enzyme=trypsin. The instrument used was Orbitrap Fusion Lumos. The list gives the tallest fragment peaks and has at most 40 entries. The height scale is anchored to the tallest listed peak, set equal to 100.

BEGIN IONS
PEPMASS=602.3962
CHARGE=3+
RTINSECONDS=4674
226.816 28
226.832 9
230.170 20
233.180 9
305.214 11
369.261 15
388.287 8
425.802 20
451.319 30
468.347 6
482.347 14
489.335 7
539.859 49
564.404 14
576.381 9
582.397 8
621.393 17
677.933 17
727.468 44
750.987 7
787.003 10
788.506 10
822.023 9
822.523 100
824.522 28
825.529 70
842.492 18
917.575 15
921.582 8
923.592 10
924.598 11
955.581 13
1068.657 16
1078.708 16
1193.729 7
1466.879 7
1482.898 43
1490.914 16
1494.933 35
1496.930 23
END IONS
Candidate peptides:
#1 (tmtpro)-K(tmtpro)IIDYIK(tmtpro) (prob. 75%)
#2 (tmtpro)-K(tmtpro)LLDYLK(tmtpro) (prob. 25%)
I/L variants: identical fragment masses.
Fragment annotation, taking the likeliest candidate:
m/z 539.859: b4++
m/z 727.468: y3+
m/z 451.319: y1+
m/z 425.802: b2++
m/z 842.492: y4+
m/z 621.393: b5++
m/z 677.933: b6++
m/z 1068.657: y6+
m/z 1078.708: b4+
m/z 369.261: b1++
m/z 482.347: b3++
m/z 564.404: y2+
m/z 955.581: y5+
m/z 305.214: cleaved tag